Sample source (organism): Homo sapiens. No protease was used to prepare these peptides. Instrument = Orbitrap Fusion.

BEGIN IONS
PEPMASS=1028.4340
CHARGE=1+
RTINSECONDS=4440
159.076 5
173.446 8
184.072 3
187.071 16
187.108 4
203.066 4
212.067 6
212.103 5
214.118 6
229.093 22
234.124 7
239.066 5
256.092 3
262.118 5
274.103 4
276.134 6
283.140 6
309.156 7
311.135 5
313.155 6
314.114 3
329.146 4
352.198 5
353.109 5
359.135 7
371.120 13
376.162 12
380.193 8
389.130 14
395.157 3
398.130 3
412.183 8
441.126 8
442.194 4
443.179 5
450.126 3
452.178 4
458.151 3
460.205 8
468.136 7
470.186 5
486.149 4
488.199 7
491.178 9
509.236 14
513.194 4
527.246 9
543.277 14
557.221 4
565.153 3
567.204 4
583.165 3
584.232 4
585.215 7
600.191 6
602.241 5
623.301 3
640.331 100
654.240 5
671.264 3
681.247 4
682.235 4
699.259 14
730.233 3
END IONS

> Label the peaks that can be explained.
159.076 a2, 187.071 b2, 274.103 b3, 313.155 y2, 329.146 int. DVN, 371.120 b4-H2O, 376.162 int. NNF, 389.130 b4, 460.205 a5, 470.186 b5-H2O, 488.199 b5, 584.232 b6-H2O, 585.215 b6-NH3, 602.241 b6, 699.259 b7-NH3

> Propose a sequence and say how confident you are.
GESDVNNFF [very strong]

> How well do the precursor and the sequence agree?
Compared with the calculated m/z (1028.4320), the error amounts to +2.0 ppm.